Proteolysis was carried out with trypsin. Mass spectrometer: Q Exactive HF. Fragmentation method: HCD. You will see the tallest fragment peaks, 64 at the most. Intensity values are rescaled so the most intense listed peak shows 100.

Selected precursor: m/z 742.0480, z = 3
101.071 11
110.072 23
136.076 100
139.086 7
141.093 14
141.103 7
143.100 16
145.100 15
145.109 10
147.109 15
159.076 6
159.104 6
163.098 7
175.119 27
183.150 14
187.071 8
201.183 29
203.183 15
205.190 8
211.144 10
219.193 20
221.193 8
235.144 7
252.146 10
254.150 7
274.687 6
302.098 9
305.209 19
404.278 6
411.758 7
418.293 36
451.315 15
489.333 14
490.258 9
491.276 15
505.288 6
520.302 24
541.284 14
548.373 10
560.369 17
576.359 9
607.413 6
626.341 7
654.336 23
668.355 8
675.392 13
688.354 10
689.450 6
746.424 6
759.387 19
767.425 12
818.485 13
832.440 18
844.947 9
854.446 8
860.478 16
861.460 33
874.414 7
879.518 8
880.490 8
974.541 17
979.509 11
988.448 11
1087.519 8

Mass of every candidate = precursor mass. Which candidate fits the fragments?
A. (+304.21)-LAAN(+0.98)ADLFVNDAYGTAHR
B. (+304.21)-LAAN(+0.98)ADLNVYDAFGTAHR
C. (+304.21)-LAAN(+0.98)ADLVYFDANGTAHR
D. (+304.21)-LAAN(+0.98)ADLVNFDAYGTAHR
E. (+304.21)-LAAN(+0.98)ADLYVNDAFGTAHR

Pick E, (+304.21)-LAAN(+0.98)ADLYVNDAFGTAHR.

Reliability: 0.99
Ions assigned: 110.072 is H immonium; 136.076 is Y immonium; 175.119 is y1; 302.098 is N(+0.98)AD internal; 305.209 is cleaved tag; 418.293 is b1; 489.333 is b2; 541.284 is y5; 560.369 is b3; 675.392 is b4; 688.354 is y6; 746.424 is b5; 759.387 is y7; 861.460 is b6; 874.414 is y8; 974.541 is b7; 988.448 is y9; 1087.519 is y10